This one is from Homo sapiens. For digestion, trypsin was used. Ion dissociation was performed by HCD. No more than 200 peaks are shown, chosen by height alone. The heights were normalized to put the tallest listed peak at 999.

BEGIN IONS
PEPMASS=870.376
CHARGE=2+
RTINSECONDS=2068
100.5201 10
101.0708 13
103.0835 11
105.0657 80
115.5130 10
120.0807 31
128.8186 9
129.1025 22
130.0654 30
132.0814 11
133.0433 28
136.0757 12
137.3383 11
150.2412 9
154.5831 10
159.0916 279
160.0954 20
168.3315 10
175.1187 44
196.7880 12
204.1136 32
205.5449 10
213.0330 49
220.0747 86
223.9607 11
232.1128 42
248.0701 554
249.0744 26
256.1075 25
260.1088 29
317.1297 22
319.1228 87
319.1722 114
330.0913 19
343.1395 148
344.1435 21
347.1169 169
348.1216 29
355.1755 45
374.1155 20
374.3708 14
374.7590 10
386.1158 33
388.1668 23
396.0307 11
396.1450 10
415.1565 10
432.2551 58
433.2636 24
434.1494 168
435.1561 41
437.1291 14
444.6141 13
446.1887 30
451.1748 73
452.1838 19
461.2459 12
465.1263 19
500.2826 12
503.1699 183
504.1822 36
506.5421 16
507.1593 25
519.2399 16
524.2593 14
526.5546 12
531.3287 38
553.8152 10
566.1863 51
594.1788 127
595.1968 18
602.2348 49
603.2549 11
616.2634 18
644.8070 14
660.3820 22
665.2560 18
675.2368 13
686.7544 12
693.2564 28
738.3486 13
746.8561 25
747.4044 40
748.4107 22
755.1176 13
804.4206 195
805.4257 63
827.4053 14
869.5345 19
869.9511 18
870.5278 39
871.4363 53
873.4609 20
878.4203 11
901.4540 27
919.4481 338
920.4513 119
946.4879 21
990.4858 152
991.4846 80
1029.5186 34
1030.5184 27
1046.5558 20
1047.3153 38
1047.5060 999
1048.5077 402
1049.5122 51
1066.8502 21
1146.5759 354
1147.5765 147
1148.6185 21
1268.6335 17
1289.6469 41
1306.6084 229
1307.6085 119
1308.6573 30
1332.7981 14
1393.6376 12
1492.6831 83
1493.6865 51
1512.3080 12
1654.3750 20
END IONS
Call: SC[Carbamidomethyl]WC[Carbamidomethyl]VGAN[Deamidated]GSEVLGSR (0.99)
PTMs: carbamidomethylation on C2, carbamidomethylation on C4 and deamidation on N8 | Matched intensity: 74% | Bond coverage: 12 of 15 | Measured neutral mass: 1738.737 Da | Order taken from the database: S1-C2, S10-E11, G14-S15
Fragment annotation:
175.1187  y1
319.1722  y3
432.2551  y4
531.3287  y5
747.4044  y7
804.4206  y8
919.4481  y9
990.4858  y10
1047.5060  y11
524.2593  y11²⁺
1146.5759  y12
1306.6084  y13
1492.6831  y14
248.0701  b2
434.1494  b3
594.1788  b4
693.2564  b5
644.8070  y13-H2O²⁺
675.2368  b5-H2O
220.0747  a2
566.1863  a4
665.2560  a5
232.1128  internal C[Carbamidomethyl]V-CO
260.1088  internal C[Carbamidomethyl]V
317.1297  internal C[Carbamidomethyl]VG
319.1228  internal C[Carbamidomethyl]W-CO
347.1169  internal C[Carbamidomethyl]W
388.1668  internal C[Carbamidomethyl]VGA
446.1887  internal WC[Carbamidomethyl]V
133.0433  Imm-C(cam)
159.0916  Imm-W
160.0954  Imm-W 13C
249.0744  b2 13C
348.1216  internal C[Carbamidomethyl]W 13C
435.1561  b3 13C
748.4107  y7 13C
805.4257  y8 13C
920.4513  y9 13C
991.4846  y10 13C
1048.5077  y11 13C
1049.5122  y11 13C2
1147.5765  y12 13C
1307.6085  y13 13C
1493.6865  y14 13C